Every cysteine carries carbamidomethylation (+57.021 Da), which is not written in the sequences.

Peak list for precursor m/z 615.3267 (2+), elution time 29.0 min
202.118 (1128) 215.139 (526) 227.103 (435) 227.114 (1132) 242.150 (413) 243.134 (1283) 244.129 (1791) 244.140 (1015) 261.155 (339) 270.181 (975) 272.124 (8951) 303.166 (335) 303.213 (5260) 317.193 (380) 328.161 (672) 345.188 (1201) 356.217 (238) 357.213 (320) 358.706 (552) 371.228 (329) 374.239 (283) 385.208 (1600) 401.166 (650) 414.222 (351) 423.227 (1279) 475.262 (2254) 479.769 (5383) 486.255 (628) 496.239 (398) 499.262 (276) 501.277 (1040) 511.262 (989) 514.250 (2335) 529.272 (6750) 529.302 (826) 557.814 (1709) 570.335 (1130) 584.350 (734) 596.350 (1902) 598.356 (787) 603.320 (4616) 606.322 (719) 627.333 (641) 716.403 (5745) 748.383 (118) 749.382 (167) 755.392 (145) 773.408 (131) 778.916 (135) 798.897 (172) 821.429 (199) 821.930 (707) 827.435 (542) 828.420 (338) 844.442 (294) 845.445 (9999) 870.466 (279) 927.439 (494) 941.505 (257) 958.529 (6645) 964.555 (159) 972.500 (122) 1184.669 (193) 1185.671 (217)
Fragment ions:
303.213: y2
475.262: y4
603.320: y5
716.403: y6
358.706: y6^2+
845.445: y7
423.227: y7^2+
958.529: y8
479.769: y8^2+
529.302: y9^2+
557.814: y10^2+
272.124: b3
385.208: b4
514.250: b5
627.333: b6
755.392: b7
927.439: b9
827.435: y7-H2O
828.420: y7-NH3
414.222: y7-H2O^2+
941.505: y8-NH3
496.239: b5-H2O
244.129: a3
357.213: a4
486.255: a5
606.322: precursor-H2O^2+
215.139: internal IE-CO
242.150: internal IQ
243.134: internal IE
270.181: internal GVI
356.217: internal IEI
Assignment: DGVIEIQGDKR, probability 99%
Mass error: -1.9 ppm; Matched intensity: 73%; Observed mass: 1228.639 Da; Order not shown by the fragments: G8-D9, K10-R11

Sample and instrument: Digestion was done with trypsin. Instrument: Orbitrap Exploris 480; fragmentation: HCD.